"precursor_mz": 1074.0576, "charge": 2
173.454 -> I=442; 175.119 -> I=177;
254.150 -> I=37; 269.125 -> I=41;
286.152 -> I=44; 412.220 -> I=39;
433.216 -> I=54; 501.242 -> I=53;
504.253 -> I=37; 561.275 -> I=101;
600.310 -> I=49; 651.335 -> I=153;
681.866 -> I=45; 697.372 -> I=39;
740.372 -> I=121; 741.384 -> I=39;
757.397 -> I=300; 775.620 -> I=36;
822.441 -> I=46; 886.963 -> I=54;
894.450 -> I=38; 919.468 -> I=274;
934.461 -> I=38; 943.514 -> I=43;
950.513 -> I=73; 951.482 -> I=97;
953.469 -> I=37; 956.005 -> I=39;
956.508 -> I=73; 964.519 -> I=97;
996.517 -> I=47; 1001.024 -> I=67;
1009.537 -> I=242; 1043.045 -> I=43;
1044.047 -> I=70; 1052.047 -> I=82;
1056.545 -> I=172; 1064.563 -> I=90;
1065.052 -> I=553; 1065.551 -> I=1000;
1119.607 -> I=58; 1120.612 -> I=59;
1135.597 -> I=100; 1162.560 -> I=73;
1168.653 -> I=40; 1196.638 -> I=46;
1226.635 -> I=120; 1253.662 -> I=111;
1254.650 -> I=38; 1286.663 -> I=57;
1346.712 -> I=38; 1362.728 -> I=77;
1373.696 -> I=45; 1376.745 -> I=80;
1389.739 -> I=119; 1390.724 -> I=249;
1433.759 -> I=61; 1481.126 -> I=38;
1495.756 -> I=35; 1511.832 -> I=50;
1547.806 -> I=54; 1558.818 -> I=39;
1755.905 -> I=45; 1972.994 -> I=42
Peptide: ERTNVNGGAIALGHPVGASGNR
ID confidence: 99%
Other possibilities: n/a
Modifications: none
Molecular formula: C88H147N33O30
Calculated mass: 2146.0992 Da
Error: +0.7 ppm
Matched intensity: 61%
Backbone bonds with an ion: 15 of 21
Protein match: Acetyl-CoA C-acetyltransferase (atoB, D5RE94)
Position in protein: 344-365
Taxon: Fusobacterium nucleatum
Order taken from the database: T3-N4, G8-I10, P15-V16, S19-N21
Annotation:
175.119 y1 +R
433.216 y4 +SGN
504.253 y5 +A
561.275 y6 +G
757.397 y8 +PV
894.450 y9 +H
951.482 y10 +G
1064.563 y11 +L
1135.597 y12 +A
1376.745 y15 +GAI
1433.759 y16 +G
1547.806 y17 +N
1009.537 y21++
286.152 b2 +ER
501.242 b4 +TN
600.310 b5 +V
1196.638 b12
1253.662 b13 +G
1390.724 b14 +H
822.441 b17++ +PVG
1972.994 b21
740.372 y8-NH3
1001.024 y21-NH3++
269.125 b2-NH3
1373.696 b14-NH3
1168.653 a12
1362.728 a14
1065.052 precursor-H2O++
1065.551 precursor-NH3++
254.150 int PVG
412.220 int PVGAS

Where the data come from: The origin of the sample is Fusobacterium nucleatum subsp. nucleatum ATCC 23726. Conditions of this sample: strain: ATCC 23726; material: cells; genome: NZ_CP028109.1. Digested with trypsin. Instrument = Orbitrap Fusion; fragmentation = HCD.